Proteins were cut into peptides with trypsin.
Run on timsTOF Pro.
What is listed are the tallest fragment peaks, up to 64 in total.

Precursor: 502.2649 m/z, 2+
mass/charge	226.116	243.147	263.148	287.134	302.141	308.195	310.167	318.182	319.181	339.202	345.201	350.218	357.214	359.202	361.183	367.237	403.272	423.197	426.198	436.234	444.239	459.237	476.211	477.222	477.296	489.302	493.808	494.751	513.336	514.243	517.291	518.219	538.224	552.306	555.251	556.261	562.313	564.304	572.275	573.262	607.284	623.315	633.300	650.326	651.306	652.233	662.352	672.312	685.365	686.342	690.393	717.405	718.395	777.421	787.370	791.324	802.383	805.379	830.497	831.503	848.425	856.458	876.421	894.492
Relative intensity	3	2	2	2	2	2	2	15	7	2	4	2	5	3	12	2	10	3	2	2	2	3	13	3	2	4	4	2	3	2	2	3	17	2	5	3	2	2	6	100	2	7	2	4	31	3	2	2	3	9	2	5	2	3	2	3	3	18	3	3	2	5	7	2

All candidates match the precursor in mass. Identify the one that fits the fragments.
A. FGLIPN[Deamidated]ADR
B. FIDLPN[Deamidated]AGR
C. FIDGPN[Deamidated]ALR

A fits best. Counting the matched b and y ions gives 7 for A, 1 for B and 1 for C.

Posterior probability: 99%
Fragment ions:
y5++	287.134
b3+	318.182
y3+	361.183
y4+	476.211
y5-H2O+	555.251
y5+	573.262
y6+	686.342
y8+	856.458